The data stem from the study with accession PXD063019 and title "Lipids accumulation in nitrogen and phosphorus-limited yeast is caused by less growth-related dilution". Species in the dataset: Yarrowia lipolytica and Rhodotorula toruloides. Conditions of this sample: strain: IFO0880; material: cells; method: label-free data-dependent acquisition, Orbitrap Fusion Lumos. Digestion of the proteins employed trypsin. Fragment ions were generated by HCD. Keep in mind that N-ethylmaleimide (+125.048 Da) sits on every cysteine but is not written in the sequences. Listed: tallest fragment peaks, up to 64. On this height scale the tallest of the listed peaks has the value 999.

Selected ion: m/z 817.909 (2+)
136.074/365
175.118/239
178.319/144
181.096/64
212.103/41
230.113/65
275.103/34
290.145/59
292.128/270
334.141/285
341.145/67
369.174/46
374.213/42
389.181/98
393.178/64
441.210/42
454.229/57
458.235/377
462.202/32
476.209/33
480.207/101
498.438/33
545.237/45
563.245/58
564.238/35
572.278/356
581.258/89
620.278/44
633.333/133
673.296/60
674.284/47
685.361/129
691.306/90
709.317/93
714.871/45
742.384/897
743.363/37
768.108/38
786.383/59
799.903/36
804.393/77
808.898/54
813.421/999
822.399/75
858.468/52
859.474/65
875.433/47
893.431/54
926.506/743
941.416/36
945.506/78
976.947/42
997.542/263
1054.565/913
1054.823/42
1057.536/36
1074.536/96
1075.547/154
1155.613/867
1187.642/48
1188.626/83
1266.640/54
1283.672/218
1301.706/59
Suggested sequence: STYQTGALAGLNPADR (0.99)
Matched intensity: 82%
Bonds covered: 12 of 15
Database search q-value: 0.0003
Fragment annotation: 813.421 [y8], 1054.565 [y11], 742.384 [y7], 1155.613 [y12], 926.506 [y9], 458.235 [y4], 136.074 [Y immonium], 572.278 [y5], 334.141 [b3-H2O], 292.128 [internal YQ], 997.542 [y10], 175.118 [y1], 1283.672 [y13], 633.333 [y13-H2O++], 685.361 [y6], 480.207 [b4], 709.317 [b7], 691.306 [b7-H2O], 581.258 [b5], 804.393 [b8-H2O], 822.399 [b8], 230.113 [internal QT], 393.178 [internal TYQ], 290.145 [y2], 563.245 [b5-H2O], 1266.640 [y13-NH3], 893.431 [b9], 808.898 [precursor-H2O++], 875.433 [b9-H2O], 714.871 [y14-H2O++], 441.210 [y4-NH3], 212.103 [internal NP], 462.202 [b4-H2O]